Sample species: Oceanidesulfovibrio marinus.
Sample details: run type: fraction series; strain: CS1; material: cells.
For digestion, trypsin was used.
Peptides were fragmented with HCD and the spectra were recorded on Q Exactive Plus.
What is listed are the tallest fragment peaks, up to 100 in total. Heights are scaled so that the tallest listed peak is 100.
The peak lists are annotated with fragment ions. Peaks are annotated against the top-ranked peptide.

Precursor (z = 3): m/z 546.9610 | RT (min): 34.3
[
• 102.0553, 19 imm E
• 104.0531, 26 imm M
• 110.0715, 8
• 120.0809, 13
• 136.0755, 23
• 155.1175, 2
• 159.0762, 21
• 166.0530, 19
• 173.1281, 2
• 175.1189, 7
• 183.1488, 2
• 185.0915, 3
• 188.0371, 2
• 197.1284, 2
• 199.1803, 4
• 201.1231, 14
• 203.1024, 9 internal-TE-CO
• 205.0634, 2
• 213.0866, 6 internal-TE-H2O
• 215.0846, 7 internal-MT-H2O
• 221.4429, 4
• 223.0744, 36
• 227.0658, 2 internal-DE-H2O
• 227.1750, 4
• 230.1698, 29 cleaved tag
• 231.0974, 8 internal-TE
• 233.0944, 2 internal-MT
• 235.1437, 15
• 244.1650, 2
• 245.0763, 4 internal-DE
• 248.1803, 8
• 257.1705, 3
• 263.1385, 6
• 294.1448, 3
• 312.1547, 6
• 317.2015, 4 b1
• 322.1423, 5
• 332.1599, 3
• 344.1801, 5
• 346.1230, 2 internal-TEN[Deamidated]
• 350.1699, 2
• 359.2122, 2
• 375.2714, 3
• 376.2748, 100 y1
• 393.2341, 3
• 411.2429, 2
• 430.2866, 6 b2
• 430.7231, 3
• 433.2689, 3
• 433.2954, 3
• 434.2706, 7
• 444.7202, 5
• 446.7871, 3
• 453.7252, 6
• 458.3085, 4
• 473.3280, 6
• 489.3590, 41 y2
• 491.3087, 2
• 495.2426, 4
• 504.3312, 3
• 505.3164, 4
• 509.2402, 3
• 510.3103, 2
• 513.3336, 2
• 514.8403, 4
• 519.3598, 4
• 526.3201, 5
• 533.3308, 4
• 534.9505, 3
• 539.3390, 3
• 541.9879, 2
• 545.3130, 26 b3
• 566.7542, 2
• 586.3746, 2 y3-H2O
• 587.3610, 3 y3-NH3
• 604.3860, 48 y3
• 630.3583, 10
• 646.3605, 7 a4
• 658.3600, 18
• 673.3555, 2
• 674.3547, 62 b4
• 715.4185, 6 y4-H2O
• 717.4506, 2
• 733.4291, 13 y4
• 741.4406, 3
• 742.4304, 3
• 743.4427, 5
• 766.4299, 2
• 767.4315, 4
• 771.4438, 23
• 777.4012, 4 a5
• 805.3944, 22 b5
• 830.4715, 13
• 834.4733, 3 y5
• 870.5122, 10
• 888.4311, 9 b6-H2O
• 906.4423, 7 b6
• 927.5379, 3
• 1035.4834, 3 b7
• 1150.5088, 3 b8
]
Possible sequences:
1. [TMT6plex]-SIDEMTEN[Deamidated]LK[TMT6plex], high, 99%
Modifications: a TMT 6/10/11-plex tag on the N-terminus, deamidation on N8 and a TMT 6/10/11-plex tag on K10
Chemical formula: C64[13C]8H121N13[15N]2O25S
Theoretical neutral mass: 1637.8588 Da
Mass error: +1.5 ppm
Bond coverage: 9 of 9
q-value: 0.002
Observed mass: 1637.861 Da